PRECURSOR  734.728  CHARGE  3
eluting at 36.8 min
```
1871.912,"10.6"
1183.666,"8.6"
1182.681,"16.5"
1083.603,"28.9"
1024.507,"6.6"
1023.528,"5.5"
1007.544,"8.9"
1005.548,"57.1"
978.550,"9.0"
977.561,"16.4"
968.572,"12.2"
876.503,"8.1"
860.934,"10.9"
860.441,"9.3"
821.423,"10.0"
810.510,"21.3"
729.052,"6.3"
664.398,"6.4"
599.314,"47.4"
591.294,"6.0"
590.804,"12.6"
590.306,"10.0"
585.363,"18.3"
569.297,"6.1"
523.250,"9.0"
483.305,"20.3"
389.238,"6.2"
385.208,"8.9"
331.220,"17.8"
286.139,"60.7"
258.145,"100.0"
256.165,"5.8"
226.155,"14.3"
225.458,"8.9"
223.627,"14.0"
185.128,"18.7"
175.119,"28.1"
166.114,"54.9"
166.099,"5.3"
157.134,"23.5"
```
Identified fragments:
  175.119 y1 +R
  331.220 y2 +R
  166.114 y2++
  223.627 y3++ +D
  599.314 y10++
  860.441 y15++
  185.128 b2 +AL
  256.165 b3 +A
  483.305 b5 +AR
  876.503 b9
  1005.548 b10 +E
  590.306 y10-H2O++
  590.804 y10-NH3++
  157.134 a2
  729.052 p-NH3+++
  523.250 PPQAE internal
Candidates: {"ALAARPPQAEPPLLSEDDRR": "high"}
Molecular formula: C94H156N30O31
Calculated mass: 2201.1553 Da
Matched intensity: 46%
Observed mass: 2201.162 Da
Order taken from the database: A1-L2, A4-R5, P6-A9, P11-D17

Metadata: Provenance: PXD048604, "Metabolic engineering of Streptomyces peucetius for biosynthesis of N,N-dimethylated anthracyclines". The sample derives from Streptomyces peucetius subsp. caesius. Proteolytic enzyme: trypsin. Measured on Q Exactive HF (HCD).